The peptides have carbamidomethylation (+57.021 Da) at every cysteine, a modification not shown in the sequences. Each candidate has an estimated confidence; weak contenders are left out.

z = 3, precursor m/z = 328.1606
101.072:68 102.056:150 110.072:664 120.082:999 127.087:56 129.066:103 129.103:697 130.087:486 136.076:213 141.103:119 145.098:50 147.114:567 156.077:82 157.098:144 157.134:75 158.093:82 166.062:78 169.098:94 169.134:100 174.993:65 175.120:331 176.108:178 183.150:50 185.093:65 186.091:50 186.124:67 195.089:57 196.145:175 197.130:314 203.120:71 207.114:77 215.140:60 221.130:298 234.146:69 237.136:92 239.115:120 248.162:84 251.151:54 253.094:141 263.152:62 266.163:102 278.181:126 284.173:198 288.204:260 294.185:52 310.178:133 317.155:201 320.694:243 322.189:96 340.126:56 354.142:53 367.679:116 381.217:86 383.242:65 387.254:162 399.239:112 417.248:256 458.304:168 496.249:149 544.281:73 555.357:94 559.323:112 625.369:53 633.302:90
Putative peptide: TFTHDSFK, 99%
Mods: none
Chemical formula: C45H63N11O14
Error: +4.4 ppm
Intensity explained: 44%
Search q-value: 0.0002
From protein: Pleiotropic ABC efflux transporter of multiple drugs CDR1 (CDR1, Q5ANA3)
Protein positions: 49-56
Taxon: Candida albicans
Observed mass: 981.460 Da
Order taken from the database: T1-F2
Matched peaks:
101.072 68 ?
102.056 150 ?
110.072 664 Imm-H
120.082 999 Imm-F
127.087 56 ?
129.066 103 ?
129.103 697 y1-H2O
130.087 486 y1-NH3
136.076 213 ?
141.103 119 ?
145.098 50 ?
147.114 567 y1
156.077 82 ?
157.098 144 ?
157.134 75 ?
158.093 82 ?
166.062 78 ?
169.098 94 ?
169.134 100 ?
174.993 65 ?
175.120 331 ?
176.108 178 ?
183.150 50 ?
185.093 65 ?
186.091 50 ?
186.124 67 ?
195.089 57 ?
196.145 175 ?
197.130 314 ?
203.120 71 ?
207.114 77 ?
215.140 60 ?
221.130 298 a2
234.146 69 ?
237.136 92 ?
239.115 120 ?
248.162 84 ?
251.151 54 ?
253.094 141 ?
263.152 62 ?
266.163 102 ?
278.181 126 ?
284.173 198 ?
288.204 260 ?
294.185 52 y2
310.178 133 ?
317.155 201 y5++
320.694 243 ?
322.189 96 ?
340.126 56 int HDS
354.142 53 int THD
367.679 116 y6++
381.217 86 y3
383.242 65 ?
387.254 162 ?
399.239 112 ?
417.248 256 ?
458.304 168 ?
496.249 149 y4
544.281 73 ?
555.357 94 ?
559.323 112 ?
625.369 53 ?
633.302 90 y5

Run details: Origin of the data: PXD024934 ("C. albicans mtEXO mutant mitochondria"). Sampled organism(s): Candida albicans. Sample details: material: isolated mitochondria; extract: FASP trypsin digest. Protein cleavage by trypsin. Fragmentation by HCD; spectra measured on LTQ Orbitrap Elite.